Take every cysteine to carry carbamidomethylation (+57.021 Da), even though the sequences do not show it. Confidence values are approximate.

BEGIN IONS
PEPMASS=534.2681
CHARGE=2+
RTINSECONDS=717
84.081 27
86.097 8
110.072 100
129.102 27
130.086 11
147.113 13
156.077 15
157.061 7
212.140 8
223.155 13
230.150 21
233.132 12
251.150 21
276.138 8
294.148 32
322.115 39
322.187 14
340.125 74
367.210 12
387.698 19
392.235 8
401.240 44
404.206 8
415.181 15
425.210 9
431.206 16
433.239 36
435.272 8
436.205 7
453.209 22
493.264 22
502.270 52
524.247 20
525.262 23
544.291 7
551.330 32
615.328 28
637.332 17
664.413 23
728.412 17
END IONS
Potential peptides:
#1 SDHLALHM[Oxidation]K (confidence 99%)
Chemical formula: C45H74N14O14S
Observed mass: 1066.522 Da
Identified fragments: 110.072 imm H, 340.125 b3, 502.270 precursor-64^2, 401.240 y7-64^2, 322.115 b3-18, 433.239 y7^2, 551.330 y5-64, 294.148 y2, 615.328 y5, 129.102 y1-18, 84.081 imm K-17, 525.262 precursor-18^2, 664.413 y6-64, 453.209 b4, 230.150 y2-64, 251.150 internal HL, 524.247 b5, 387.698 b7^2, 637.332 b6, 728.412 y6, 431.206 y3, 322.187 internal HLA, 147.113 y1, 223.155 internal HL-28, 367.210 y3-64, 130.086 y1-17, 86.097 imm L/I, 276.138 y2-18, 435.272 internal HLAL, 544.291 y4

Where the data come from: In terms of species, the sample is from Homo sapiens. Proteins were cut into peptides with trypsin. Precursor fragmentation: HCD.